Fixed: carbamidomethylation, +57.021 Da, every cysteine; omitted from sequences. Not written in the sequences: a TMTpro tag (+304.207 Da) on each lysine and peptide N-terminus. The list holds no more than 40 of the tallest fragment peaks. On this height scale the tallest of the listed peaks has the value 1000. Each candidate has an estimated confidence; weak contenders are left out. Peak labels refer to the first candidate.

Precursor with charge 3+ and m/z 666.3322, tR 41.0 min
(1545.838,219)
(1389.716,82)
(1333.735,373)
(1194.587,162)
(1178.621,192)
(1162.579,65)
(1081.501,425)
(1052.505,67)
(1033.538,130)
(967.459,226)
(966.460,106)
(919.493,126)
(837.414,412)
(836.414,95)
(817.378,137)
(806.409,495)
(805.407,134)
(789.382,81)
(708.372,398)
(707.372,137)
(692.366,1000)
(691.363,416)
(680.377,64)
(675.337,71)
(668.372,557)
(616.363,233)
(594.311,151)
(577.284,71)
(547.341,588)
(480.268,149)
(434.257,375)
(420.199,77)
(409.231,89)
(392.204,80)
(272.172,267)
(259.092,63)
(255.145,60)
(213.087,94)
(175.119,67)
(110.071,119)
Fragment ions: 175.119 y1; 272.172 y2; 409.231 y3; 480.268 y4; 594.311 y5; 691.363 y6; 805.407 y7; 434.257 b1; 547.341 b2; 707.372 b3; 836.414 b4; 255.145 y2-NH3; 392.204 y3-NH3; 577.284 y5-NH3; 420.199 internal-PNAH; 110.071 immonium H
First choice: ELCEENLNPNAHPR
Confidence: 0.99
Close rivals: -
Formula: C77[13C]7H134N24[15N]2O28S
Mass error: -0.5 ppm
Matched intensity: 33%
Bond coverage: 11 of 13
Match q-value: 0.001
From protein: Disks large-associated protein 1 (Dlgap1, P97836)
Residues: 866-879
Measured neutral mass: 1995.975 Da

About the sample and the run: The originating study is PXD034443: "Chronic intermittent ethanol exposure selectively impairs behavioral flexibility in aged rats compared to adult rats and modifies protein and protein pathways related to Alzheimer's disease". Taxon: Rattus norvegicus. Sample conditions: material: hippocampus; time: young adult (8 weeks old at start); tmt mix: ethanol gavage and water gavage rats; fraction: 10. The proteins had been digested by trypsin. Acquisition was done on Q Exactive HF.